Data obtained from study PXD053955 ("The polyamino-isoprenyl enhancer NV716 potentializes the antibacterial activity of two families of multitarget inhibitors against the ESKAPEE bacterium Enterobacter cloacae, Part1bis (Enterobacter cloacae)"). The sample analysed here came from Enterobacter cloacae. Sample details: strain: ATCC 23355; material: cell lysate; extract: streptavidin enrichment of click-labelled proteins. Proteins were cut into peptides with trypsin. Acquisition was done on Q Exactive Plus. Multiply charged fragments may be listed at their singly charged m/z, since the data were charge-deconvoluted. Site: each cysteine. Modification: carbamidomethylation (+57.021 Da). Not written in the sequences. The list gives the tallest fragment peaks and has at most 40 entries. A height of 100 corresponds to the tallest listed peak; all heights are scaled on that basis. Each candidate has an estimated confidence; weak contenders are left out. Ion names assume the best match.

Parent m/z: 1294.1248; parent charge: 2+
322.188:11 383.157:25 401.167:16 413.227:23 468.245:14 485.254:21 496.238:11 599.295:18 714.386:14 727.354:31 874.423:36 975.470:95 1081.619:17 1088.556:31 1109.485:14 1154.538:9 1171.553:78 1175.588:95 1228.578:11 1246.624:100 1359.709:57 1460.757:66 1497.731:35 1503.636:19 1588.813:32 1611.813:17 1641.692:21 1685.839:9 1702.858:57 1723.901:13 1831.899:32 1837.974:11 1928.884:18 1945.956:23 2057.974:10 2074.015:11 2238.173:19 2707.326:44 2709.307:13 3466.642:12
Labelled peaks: y2 +FR 322.19, y3 +Y 485.25, y4 +N 599.30, y5 +Q 727.35, y6 +F 874.42, y7 +T 975.47, y8 +I 1088.56, y9 +S 1175.59, y10 +A 1246.62, y11 +L 1359.71, y12 +T 1460.76, y13 +Q 1588.81, y14 +N 1702.86, y15 +E 1831.90, y16 +N 1945.96, y17 +Q 2074.02, b4 401.17, y14-17 1685.84, b4-18 383.16, b5-18 496.24, b10-18 1109.49
Proposed peptide: EGVDIQNENQTLASITFQNYFR, 0.99
Modifications: none | Calculated mass: 2586.2350 Da | Precursor error: +0.0 ppm | Backbone bonds with an ion: 17 of 21 | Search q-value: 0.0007 | Measured neutral mass: 2586.235 Da | Order not fixed by the main ion series: E1-D4, F21-R22